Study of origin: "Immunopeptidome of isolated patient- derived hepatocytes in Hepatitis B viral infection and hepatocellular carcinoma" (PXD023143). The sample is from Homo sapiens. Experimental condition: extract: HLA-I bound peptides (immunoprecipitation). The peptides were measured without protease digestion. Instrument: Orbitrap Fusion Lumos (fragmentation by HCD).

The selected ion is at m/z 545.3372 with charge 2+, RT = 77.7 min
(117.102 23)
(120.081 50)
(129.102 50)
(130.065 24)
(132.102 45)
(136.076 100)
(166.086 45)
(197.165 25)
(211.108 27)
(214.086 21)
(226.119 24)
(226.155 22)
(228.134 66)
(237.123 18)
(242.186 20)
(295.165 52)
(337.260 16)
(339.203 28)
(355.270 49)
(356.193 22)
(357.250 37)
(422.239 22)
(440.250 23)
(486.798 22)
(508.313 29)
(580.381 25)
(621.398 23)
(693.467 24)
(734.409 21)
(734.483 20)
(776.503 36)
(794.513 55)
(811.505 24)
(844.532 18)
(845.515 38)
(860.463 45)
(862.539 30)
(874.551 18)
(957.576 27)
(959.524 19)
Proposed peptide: VQQLLKTLF
Match probability: 99%
PTMs: none
Molecular formula: C52H88N12O13
Matched intensity: 36%
Cleavages seen: 6 of 8
Residues the ladder does not order: V1-Q2, K6-T7
Peak identities:
  228.134 b2
  120.081 immonium F
  355.270 LLK internal
  166.086 y1
  845.515 y7-NH3
  862.539 y7
  508.313 y4
  211.108 b2-NH3
  811.505 b7
  621.398 y5
  486.798 y8-H2O^2
  356.193 b3
  734.483 y6
  844.532 y7-H2O